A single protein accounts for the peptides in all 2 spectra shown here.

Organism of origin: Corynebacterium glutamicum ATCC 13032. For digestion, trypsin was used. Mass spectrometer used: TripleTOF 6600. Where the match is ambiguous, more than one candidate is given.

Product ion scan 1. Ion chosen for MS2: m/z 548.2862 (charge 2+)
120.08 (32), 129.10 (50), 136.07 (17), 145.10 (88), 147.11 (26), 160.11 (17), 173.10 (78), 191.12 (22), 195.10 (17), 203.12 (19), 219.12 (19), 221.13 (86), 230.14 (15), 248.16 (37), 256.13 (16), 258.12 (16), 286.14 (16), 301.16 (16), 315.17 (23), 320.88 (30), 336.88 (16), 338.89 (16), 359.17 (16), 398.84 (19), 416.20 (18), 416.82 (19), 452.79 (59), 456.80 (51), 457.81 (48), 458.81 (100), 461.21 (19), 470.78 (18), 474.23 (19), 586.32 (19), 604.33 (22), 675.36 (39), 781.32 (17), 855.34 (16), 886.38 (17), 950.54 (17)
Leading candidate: TATFAGIDATK 99%
Peaks accounted for:
145.10  a(2)
173.10  b(2)
675.36  y(7)
248.16  y(2)
120.08  imm F
147.11  y(1)
604.33  y(6)
586.32  y(6)-H2O
474.23  b(5)-H2O
256.13  b(3)-H2O
286.14  internal-GID

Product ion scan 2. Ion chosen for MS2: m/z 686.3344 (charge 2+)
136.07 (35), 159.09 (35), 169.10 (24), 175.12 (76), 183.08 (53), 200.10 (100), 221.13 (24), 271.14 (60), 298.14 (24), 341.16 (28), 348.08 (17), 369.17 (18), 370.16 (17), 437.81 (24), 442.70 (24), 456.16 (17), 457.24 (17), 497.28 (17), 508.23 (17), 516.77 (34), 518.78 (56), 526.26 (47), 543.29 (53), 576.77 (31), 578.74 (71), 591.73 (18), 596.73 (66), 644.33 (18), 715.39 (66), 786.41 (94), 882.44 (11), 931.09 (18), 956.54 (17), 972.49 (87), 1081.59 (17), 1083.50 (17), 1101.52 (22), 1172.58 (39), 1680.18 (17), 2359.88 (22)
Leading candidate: AQAEWAATPAAER 99%
Peaks accounted for:
200.10  b(2)
786.41  y(8)
972.49  y(9)
175.12  y(1)
271.14  b(3)
543.29  y(5)
183.08  b(2)-NH3
526.26  y(5)-NH3
1172.58  y(11)
159.09  imm W
169.10  internal-PA
1101.52  y(10)
644.33  y(6)

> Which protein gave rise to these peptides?
Vanillin dehydrogenase (vdh, Q8NMB0).

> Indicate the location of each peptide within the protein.
TATFAGIDATK (2-12), AQAEWAATPAAER (60-72).

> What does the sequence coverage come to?
The protein has 484 residues and they cover 24 of them (5%).